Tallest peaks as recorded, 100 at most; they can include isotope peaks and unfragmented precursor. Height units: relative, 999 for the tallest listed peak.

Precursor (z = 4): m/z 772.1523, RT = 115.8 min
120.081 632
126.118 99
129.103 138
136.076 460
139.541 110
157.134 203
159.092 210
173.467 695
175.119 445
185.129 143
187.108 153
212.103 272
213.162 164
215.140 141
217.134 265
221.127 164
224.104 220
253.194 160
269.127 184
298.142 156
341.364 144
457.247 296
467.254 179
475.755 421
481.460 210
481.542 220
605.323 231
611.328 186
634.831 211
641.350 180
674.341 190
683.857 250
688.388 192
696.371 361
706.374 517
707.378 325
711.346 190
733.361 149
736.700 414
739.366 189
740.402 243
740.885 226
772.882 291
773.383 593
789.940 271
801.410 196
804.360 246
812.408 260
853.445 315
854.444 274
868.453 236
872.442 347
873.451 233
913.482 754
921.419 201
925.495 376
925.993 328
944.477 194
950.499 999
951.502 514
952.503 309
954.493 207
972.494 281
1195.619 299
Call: AIIEK(cm)EYQPHVIVSTTGPNPFTTLTDR
How sure: very low
Fragment assignments: 120.081: immonium F, 136.076: immonium Y, 157.134: a2, 175.119: y1, 185.129: b2, 269.127: internal-GPN, 475.755: y8^2, 605.323: y5, 683.857: b11^2, 706.374: y6, 707.378: y6 13C, 740.402: b12^2, 789.940: b13^2, 853.445: y7, 854.444: y7 13C, 925.495: b16-H2O^2, 925.993: b16-H2O^2 13C, 950.499: y8, 951.502: y8 13C, 952.503: y8 13C2, 954.493: b17-NH3^2

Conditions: Source organism: Homo sapiens. Experimental condition: material: immortalized podocytes, streptavidin pulldown; treatment: BioID bait Cdc42; genotype: wild type. The digest was prepared with trypsin. Instrument: Orbitrap Fusion.